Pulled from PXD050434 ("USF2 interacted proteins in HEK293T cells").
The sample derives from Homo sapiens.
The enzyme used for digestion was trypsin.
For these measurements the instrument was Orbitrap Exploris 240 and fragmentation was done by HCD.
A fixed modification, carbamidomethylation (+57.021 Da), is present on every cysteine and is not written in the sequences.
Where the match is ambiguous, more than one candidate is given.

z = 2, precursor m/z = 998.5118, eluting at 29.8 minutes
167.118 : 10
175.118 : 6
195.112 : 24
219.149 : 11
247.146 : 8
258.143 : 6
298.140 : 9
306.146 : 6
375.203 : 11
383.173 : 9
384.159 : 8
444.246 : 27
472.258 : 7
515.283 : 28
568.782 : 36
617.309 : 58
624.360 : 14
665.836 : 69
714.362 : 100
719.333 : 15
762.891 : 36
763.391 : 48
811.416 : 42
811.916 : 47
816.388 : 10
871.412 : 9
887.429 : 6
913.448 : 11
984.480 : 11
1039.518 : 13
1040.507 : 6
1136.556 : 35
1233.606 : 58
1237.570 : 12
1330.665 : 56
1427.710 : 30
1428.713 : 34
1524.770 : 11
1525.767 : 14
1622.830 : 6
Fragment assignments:
444.246	y4
515.283	y5
871.412	y9
1039.518	y11
1136.556	y12
568.782	y12 2+
1233.606	y13
617.309	y13 2+
1330.665	y14
665.836	y14 2+
1427.710	y15
714.362	y15 2+
1524.770	y16
762.891	y16 2+
811.416	y17 2+
247.146	b2
375.203	b3
472.258	b4
258.143	y2-H2O
219.149	a2
167.118	internal PP-CO
195.112	internal PP
298.140	internal PAE
763.391	y16 2+ M+1
811.916	y17 2+ M+1
1428.713	y15 M+1
1525.767	y16 M+1
What it could be:
1) VFQPPPPPPPAPSGDAPAEK, probability 99%
Mods: none; Elemental formula: C93H138N22O27; Precursor error: -0.6 ppm; Intensity explained: 87%; Cleavages seen: 11 of 19; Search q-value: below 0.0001; Source protein: Neurabin-2 (PPP1R9B, Q96SB3); Residues: 250-269; Protein's organism: Homo sapiens; Measured neutral mass: 1995.009 Da